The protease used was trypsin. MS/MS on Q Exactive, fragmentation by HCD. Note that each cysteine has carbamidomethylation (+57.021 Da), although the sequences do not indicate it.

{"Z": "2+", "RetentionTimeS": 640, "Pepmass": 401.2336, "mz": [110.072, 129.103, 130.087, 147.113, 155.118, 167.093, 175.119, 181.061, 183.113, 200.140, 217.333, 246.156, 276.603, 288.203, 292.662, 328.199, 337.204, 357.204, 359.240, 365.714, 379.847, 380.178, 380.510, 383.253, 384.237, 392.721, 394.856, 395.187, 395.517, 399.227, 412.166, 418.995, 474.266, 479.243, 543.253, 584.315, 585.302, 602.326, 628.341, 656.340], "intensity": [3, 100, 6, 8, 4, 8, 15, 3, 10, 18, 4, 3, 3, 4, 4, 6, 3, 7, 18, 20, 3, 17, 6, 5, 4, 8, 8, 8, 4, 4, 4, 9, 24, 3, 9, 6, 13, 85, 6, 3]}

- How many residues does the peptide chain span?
  The peptide has 7 residues.

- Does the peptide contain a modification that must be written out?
  No modification to report.

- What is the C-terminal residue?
  The residue is arginine (R).

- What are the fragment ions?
  175.119 → y1
246.156 → y2
359.240 → y3
474.266 → y4
602.326 → y5
365.714 → y6^2
200.140 → b2
328.199 → b3
584.315 → y5-H2O
585.302 → y5-NH3
292.662 → y5-H2O^2
357.204 → y6-NH3^2
183.113 → b2-NH3
392.721 → p-NH3^2

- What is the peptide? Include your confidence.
  AKQDLAR (prob. 90%)

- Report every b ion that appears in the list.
  b2 and b3.

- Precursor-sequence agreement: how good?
  Using the theoretical m/z of 401.2325, one obtains an error of +2.7 ppm.